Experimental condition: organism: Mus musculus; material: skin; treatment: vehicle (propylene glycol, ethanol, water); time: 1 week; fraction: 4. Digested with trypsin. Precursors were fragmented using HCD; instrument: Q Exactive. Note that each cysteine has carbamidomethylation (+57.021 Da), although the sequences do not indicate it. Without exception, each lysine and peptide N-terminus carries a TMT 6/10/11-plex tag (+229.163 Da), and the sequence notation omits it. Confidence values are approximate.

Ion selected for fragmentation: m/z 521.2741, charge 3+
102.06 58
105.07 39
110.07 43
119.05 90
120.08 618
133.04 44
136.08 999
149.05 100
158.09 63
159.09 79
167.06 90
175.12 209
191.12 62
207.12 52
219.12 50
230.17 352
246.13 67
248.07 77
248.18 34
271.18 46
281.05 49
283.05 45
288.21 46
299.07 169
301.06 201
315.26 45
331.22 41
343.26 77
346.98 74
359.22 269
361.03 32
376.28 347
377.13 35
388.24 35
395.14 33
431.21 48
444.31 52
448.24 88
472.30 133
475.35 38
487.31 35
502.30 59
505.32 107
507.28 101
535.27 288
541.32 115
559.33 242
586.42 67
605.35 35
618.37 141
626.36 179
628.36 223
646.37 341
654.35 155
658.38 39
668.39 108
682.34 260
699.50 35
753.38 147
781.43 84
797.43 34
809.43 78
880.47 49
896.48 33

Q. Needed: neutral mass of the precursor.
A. By the relation M = (m/z − 1.00728) × 3, M is 1560.800 Da.

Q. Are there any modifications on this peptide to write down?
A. Nope.

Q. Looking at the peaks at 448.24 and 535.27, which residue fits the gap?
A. The residue mass of serine (S) is 87.03, which matches the gap of 87.03.

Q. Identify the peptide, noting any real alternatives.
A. EISSYAFSCIR
Confidence in the match: 0.99

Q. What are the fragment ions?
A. [(175.12, "y1"), (288.21, "y2"), (448.24, "y3"), (535.27, "y4"), (682.34, "y5"), (753.38, "y6"), (359.22, "b1"), (472.30, "b2"), (559.33, "b3"), (646.37, "b4"), (809.43, "b5"), (880.47, "b6"), (158.09, "y1-NH3"), (271.18, "y2-NH3"), (431.21, "y3-NH3"), (541.32, "b3-H2O"), (628.36, "b4-H2O"), (331.22, "a1"), (444.31, "a2"), (618.37, "a4"), (781.43, "a5"), (191.12, "internal AF-CO"), (219.12, "internal AF"), (248.07, "internal SC"), (377.13, "internal FSC-H2O"), (395.14, "internal FSC"), (102.06, "imm E"), (120.08, "imm F"), (133.04, "imm C(cam)"), (136.08, "imm Y"), (230.17, "cleaved tag")]

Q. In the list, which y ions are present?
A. y1, y2, y3, y4, y5 and y6.

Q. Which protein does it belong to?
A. Extracellular matrix protein 2 (Ecm2, Q5FW85, Mus musculus), residues 647 to 657.